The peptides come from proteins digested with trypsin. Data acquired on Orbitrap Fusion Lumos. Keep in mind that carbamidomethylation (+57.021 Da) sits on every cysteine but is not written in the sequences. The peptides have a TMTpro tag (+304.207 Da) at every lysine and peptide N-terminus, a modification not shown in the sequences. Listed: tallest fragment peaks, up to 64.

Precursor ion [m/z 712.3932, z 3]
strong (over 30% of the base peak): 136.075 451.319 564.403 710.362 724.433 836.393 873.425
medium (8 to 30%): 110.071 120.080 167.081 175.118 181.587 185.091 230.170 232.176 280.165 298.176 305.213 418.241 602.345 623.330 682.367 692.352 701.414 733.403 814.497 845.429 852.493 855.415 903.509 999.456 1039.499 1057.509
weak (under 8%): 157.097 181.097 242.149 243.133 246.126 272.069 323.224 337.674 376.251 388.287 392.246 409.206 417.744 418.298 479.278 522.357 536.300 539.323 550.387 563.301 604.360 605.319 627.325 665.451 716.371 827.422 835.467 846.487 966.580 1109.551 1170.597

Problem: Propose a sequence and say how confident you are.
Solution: SSGSSYPSLLQCLK
Match confidence: secure
Other candidates: none close

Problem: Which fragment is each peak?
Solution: Y immonium at 136.075 | PS-CO internal at 157.097 | PS-H2O internal at 167.081 | PS internal at 185.091 | LQ internal at 242.149 | PSL-H2O internal at 280.165 | PSL internal at 298.176 | tag ion at 305.213 | b1+ at 392.246 | y1+ at 451.319 | b2+ at 479.278 | b3+ at 536.300 | y2+ at 564.403 | b4-H2O+ at 605.319 | b4+ at 623.330 | a5+ at 682.367 | b5-H2O+ at 692.352 | b5+ at 710.362 | y3+ at 724.433 | y4-NH3+ at 835.467 | a6+ at 845.429 | y4+ at 852.493 | b6-H2O+ at 855.415 | b6+ at 873.425 | b8-H2O+ at 1039.499 | b8+ at 1057.509 | b9+ at 1170.597